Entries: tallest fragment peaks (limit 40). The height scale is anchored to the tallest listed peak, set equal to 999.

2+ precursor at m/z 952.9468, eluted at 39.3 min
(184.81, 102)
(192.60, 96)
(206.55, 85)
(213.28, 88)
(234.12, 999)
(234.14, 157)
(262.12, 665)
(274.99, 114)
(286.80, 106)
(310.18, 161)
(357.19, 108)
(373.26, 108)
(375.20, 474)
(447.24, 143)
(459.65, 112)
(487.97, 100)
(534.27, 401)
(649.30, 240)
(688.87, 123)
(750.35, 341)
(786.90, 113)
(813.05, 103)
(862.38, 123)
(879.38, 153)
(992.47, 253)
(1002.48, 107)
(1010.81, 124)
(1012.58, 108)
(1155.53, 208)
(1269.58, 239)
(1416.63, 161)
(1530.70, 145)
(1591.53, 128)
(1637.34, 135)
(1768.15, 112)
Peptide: NFLNFNYLETN(deam)SHYK (almost certain)
Mods: deamidation on N11
Formula: C88H121N21O27
Calculated monoisotopic mass: 1903.8741 Da
Mass error: +2.6 ppm
Intensity explained: 60%
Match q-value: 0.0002
From protein: VWFA domain-containing protein (Fjoh_2058, A5FI82)
Position in protein: 1475-1489
Neutral mass: 1903.879 Da
Fragment assignments: a2 = 234.12, b2 = 262.12, b3 = 375.20, y4 = 534.27, y8 = 992.47, y5 = 649.30, y10 = 1269.58, y2 = 310.18, y11 = 1416.63, y7 = 879.38, y12 = 1530.70, y3 = 447.24, b3-H2O = 357.19

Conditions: The analysed material came from Flavobacterium johnsoniae UW101. Experimental condition: strain: UW101; extract: SDS-PAGE gel bands, trypsin digest. Proteolysis: trypsin. These spectra were measured on Orbitrap Fusion Lumos.